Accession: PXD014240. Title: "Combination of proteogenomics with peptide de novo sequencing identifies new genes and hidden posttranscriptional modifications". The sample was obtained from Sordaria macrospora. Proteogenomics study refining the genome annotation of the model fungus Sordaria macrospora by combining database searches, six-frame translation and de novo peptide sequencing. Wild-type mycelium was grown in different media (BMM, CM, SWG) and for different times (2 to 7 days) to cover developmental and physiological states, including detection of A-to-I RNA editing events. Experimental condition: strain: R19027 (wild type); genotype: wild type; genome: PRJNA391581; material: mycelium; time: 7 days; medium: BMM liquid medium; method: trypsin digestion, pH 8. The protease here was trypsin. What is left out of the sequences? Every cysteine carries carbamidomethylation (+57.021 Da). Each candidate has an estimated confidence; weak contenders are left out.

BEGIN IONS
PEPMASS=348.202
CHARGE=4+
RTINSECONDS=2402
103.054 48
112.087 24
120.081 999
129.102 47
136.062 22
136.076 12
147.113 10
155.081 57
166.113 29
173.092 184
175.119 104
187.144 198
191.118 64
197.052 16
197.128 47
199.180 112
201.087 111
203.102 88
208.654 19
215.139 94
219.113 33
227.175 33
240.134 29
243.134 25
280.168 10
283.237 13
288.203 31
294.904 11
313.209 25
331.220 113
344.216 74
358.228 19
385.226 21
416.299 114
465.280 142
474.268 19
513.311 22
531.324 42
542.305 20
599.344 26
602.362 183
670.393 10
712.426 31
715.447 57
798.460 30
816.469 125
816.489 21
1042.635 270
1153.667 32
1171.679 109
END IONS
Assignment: FAELLEKIDRR
Reliability: 99%
Other contenders: none found
Calculated mass: 1388.7776 Da
Bonds covered: 8 of 10
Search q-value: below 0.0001
Species: Sordaria macrospora
Assignments: 120.08 (imm. F) | 1042.64 (y8) | 173.09 (int(AE-CO)) | 465.28 (y7++) | 816.47 (y6) | 331.22 (y2) | 201.09 (int(AE)) | 1171.68 (y9) | 175.12 (y1) | 215.14 (int(EL-CO)) | 344.22 (y5++) | 191.12 (a2) | 219.11 (b2) | 1153.67 (y9-H2O) | 798.46 (y6-H2O) | 166.11 (y2++) | 243.13 (int(EL)) | 313.21 (y2-H2O) | 112.09 (imm. R-NH3) | 513.31 (y8-NH3++) | 542.31 (y4-NH3) | 670.39 (y5-NH3) | 280.17 (y4++)
Probable second peptide in the scan: LLTLADIRK [z=3] - 147.11 (y1) | 227.18 (b2) | 416.30 (y3) | 531.32 (y4) | 602.36 (y5) | 715.45 (y6) | 816.49 (y7)